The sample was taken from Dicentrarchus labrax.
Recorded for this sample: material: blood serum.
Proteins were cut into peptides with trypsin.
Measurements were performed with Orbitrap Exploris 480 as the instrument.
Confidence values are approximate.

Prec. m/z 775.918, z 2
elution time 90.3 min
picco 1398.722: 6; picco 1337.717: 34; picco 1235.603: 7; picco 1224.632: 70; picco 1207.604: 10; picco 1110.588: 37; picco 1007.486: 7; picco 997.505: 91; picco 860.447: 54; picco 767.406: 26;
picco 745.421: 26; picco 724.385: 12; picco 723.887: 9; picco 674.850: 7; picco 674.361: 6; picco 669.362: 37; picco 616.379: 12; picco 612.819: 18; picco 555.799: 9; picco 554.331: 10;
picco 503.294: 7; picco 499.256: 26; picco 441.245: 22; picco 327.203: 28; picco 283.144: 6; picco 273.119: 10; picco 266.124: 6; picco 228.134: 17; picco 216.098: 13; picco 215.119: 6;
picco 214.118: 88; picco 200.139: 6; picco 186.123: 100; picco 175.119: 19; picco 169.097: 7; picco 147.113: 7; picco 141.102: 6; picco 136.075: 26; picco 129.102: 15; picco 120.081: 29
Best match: NVINLHDELNTLR [99%]
Intensity explained: 82% | Bond coverage: 9 of 12 | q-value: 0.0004 | Protein match: B30.2/SPRY domain-containing protein (si:ch211-14a17.10, A0A8P4GA14) | Species: Dicentrarchus labrax | Observed mass: 1549.821 Da | Cleavage: one end was not made by the enzyme | Residues the ladder does not order: N1-V2, N10-L12
Annotated peaks: 175.12 y1+ | 186.12 a2+ | 200.14 internal-IN-CO | 214.12 b2+ | 216.10 internal-NT | 228.13 internal-IN | 327.20 b3+ | 441.25 b4+ | 499.26 y8++ | 503.29 y4+ | 554.33 b5+ | 555.80 y9++ | 612.82 y10++ | 616.38 y5+ | 669.36 y11++ | 674.36 b6-NH3+ | 745.42 y6+ | 767.41 parent-NH3++ | 860.45 y7+ | 997.51 y8+ | 1110.59 y9+ | 1207.60 y10-NH3+ | 1224.63 y10+ | 1337.72 y11+